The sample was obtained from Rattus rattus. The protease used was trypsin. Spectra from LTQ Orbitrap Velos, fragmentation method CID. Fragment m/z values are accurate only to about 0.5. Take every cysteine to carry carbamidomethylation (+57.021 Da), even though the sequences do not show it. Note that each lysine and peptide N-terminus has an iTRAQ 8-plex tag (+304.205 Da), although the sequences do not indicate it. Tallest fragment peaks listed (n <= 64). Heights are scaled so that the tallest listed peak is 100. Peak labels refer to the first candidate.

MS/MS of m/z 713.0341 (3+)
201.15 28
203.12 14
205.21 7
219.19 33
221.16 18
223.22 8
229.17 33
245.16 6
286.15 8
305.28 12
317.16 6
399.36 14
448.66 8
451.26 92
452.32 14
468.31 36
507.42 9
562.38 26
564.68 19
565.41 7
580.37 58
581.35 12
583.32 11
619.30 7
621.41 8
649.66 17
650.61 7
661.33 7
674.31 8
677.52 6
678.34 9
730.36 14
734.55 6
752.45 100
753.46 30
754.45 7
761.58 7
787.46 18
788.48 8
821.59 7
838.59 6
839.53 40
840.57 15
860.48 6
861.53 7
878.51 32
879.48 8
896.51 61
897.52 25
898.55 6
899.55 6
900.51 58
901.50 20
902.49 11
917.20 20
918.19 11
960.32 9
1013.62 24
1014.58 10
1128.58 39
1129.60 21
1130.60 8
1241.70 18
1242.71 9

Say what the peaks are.
451.26 y1, 580.37 y2, 752.45 y4, 839.53 y5, 896.51 y6, 619.30 y9^2, 468.31 b1, 583.32 b2, 730.36 b3, 787.46 b4, 900.51 b5, 1013.62 b6, 507.42 b6^2, 1128.58 b7, 564.68 b7^2, 1241.70 b8, 621.41 b8^2, 562.38 y2-H2O, 677.52 y3-H2O, 678.34 y3-NH3, 734.55 y4-H2O, 821.59 y5-H2O, 878.51 y6-H2O, 452.32 y1 13C, 581.35 y2 13C, 753.46 y4 13C, 788.48 b4 13C, 840.57 y5 13C, 897.52 y6 13C, 901.50 b5 13C, 1014.58 b6 13C, 1129.60 b7 13C, 1242.71 b8 13C

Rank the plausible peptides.
YDM(ox)GILDLGSGDEK
Reliability: 0.99
Could also be: nothing close

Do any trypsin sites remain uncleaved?
Missed cleavages: none.

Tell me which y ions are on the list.
y1, y2, y4, y5, y6 and y9.

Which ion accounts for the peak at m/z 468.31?
m/z: 468.31 | Ion: b1 | Description: the first residue (Y), charge 1+